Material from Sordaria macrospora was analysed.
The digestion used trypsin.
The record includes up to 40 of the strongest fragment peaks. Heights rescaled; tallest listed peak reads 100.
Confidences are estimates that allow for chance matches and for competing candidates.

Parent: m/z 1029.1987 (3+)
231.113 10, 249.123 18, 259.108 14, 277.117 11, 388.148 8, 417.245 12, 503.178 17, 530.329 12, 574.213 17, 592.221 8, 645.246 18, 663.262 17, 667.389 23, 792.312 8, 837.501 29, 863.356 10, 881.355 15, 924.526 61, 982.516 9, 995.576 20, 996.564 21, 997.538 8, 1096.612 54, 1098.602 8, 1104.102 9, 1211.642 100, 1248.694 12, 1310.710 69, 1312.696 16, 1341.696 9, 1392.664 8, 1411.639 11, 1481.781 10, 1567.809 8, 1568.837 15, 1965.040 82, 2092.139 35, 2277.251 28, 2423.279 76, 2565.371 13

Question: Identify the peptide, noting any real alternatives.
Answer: EFEDAAFALKPGEISGIVDTASGLHLIER - 99%

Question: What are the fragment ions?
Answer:
| m/z | ion |
|---|---|
| 249.12 | a2 |
| 259.11 | b2-H2O |
| 277.12 | b2 |
| 388.15 | b3-H2O |
| 417.25 | y3 |
| 503.18 | b4-H2O |
| 530.33 | y4 |
| 574.21 | b5-H2O |
| 592.22 | b5 |
| 645.25 | b6-H2O |
| 663.26 | b6 |
| 667.39 | y5 |
| 792.31 | b7-H2O |
| 837.50 | y7 |
| 863.36 | b8-H2O |
| 881.36 | b8 |
| 924.53 | y8 |
| 982.52 | y19 2+ |
| 995.58 | y9 |
| 1096.61 | y10 |
| 1211.64 | y11 |
| 1310.71 | y12 |
| 2092.14 | y20 |
| 2565.37 | y25 |

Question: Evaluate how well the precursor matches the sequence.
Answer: By calculation the m/z is 1029.1995, which means an error of -0.8 ppm.